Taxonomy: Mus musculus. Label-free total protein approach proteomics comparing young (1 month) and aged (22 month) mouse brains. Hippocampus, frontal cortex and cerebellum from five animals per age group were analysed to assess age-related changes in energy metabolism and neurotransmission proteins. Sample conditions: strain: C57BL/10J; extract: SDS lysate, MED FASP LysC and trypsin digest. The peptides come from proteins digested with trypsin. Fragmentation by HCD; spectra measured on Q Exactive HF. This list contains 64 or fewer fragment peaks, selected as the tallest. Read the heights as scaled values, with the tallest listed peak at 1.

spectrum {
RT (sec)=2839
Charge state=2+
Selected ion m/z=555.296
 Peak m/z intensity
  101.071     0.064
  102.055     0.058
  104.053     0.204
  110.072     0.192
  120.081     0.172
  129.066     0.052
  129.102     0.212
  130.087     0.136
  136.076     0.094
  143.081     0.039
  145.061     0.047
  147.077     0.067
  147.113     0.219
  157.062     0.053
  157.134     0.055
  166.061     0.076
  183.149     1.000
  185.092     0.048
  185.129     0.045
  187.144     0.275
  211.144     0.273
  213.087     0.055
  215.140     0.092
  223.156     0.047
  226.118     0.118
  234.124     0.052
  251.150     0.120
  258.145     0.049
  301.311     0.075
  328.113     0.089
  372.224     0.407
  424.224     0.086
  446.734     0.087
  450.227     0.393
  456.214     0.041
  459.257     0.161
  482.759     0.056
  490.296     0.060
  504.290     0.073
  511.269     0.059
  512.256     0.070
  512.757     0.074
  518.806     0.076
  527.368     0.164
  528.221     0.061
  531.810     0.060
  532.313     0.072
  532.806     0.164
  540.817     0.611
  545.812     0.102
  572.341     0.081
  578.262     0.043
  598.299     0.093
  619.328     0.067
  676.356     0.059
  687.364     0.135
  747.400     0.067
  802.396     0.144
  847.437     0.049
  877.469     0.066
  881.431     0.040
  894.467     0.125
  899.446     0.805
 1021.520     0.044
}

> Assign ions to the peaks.
101.071 immonium Q; 129.102 y1-H2O+; 130.087 y1-NH3+; 147.113 y1+; 183.149 a2+; 185.092 internal SP; 211.144 b2+; 213.087 internal PD; 226.118 internal PQ; 258.145 y2-NH3+; 328.113 internal PDD; 372.224 y3+; 450.227 y8++; 459.257 y4+; 572.341 y5+; 687.364 y6+; 802.396 y7+; 881.431 y8-H2O+; 899.446 y8+

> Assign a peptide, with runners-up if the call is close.
- PLPDDISPQK (99%)

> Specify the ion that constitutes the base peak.
m/z 183.149 is identified as a2+, representing the first 2 residues (PL), charge 1+, minus CO.